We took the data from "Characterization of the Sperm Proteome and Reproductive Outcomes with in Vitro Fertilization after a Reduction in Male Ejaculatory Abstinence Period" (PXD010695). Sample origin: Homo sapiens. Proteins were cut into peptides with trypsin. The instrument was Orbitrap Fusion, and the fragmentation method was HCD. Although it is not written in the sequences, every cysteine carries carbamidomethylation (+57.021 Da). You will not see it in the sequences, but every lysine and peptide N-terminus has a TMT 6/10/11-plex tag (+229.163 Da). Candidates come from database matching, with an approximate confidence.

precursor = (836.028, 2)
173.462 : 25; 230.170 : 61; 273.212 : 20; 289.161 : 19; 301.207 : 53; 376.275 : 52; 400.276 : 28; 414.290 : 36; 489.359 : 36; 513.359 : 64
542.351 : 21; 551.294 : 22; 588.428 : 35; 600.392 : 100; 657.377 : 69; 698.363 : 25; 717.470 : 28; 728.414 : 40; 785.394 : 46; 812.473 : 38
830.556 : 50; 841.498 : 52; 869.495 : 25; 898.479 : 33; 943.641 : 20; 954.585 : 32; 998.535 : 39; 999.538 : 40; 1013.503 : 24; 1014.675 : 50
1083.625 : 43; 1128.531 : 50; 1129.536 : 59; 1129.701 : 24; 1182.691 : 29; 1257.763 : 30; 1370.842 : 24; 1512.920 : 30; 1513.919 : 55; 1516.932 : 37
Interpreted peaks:
y1	376.275
y2	489.359
y3	588.428
y4	717.470
y5	830.556
y6	943.641
y7	1014.675
y8	1129.701
y9	1257.763
y10	1370.842
b1	301.207
b2	414.290
b3	542.351
b4	657.377
b5	728.414
b6	841.498
b7	954.585
b8	1083.625
b9	1182.691
a1	273.212
whole tag	230.170
Candidate sequences:
1) AIQDAILEVLK | 0.99
Modifications: only the fixed ones; Monoisotopic mass: 1670.0384 Da; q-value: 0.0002; Protein's organism: Homo sapiens; Neutral mass: 1670.041 Da